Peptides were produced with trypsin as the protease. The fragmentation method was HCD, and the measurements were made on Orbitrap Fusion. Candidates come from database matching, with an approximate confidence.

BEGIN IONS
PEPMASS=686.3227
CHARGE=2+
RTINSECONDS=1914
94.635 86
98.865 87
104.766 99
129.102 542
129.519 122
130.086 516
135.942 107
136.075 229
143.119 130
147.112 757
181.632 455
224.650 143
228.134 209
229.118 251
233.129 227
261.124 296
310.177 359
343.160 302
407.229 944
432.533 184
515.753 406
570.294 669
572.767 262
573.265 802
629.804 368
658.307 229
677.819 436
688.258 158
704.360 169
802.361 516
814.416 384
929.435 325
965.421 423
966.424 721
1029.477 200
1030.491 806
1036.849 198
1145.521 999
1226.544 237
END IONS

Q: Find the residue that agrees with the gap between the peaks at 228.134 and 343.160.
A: Taking the difference yields 115.026, in agreement with aspartate (D), residue mass 115.027.

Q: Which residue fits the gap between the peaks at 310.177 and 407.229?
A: The peaks are 97.052 apart, matching proline (P) with residue mass 97.053.

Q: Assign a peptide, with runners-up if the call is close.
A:
* GGIDTDKDYPYK (0.99)

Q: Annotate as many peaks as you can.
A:
129.102	y(1)-H2O+
130.086	y(1)-NH3+
136.075	imm Y
147.112	y(1)+
228.134	b(3)+
229.118	ID internal
233.129	YP-CO internal
261.124	YP internal
310.177	y(2)+
343.160	b(4)+
407.229	y(3)+
570.294	y(4)+
572.767	y(9)++
677.819	prec-NH3++
802.361	b(8)+
965.421	b(9)+
1029.477	y(8)+

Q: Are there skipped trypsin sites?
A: 1 missed: after K7.